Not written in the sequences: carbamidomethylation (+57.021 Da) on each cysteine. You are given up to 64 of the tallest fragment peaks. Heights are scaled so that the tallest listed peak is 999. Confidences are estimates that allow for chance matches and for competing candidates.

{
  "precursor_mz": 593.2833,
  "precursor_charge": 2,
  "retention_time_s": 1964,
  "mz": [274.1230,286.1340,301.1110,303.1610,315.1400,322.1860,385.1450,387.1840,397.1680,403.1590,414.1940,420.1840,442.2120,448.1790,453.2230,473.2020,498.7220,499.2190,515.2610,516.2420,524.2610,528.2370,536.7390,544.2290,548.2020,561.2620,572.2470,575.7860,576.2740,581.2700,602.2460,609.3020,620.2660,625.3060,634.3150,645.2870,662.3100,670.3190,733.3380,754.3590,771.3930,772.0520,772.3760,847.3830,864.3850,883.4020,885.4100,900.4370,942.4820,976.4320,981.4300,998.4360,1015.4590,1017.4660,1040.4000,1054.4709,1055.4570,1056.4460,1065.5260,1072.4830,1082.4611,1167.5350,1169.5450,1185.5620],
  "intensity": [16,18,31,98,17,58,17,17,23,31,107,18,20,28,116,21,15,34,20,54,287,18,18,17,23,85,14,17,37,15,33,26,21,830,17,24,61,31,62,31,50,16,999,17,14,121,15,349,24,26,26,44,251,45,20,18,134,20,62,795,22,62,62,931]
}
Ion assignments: 286.1340 b3, 301.1110 int GDQ, 322.1860 y2, 397.1680 b4-NH3, 414.1940 b4, 442.2120 y7-NH3^2, 448.1790 int GDQF, 453.2230 y3, 499.2190 y8-H2O^2, 524.2610 y4, 528.2370 y9-NH3^2, 536.7390 y9^2, 544.2290 b5-NH3, 561.2620 b5, 625.3060 y5, 634.3150 a6, 645.2870 b6-NH3, 662.3100 b6, 733.3380 b7, 754.3590 y6-H2O, 772.3760 y6, 864.3850 b8, 883.4020 y7-NH3, 900.4370 y7, 998.4360 y8-NH3, 1015.4590 y8, 1054.4709 y9-H2O, 1055.4570 y9-NH3, 1072.4830 y9, 1185.5620 parent
Ranking:
1. IGDQFTAMFR (very strong)
Modified residues: none
Precursor error: -10.8 ppm
Matched intensity: 85%
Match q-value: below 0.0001
Organism: Periconia digitata
Precursor neutral mass: 1184.552 Da
Order not fixed by the main ion series: F9-R10

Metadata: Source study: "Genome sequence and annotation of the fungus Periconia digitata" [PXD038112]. Species sampled: Periconia digitata. Enzyme used for proteolysis: trypsin. Instrument of acquisition: timsTOF Pro.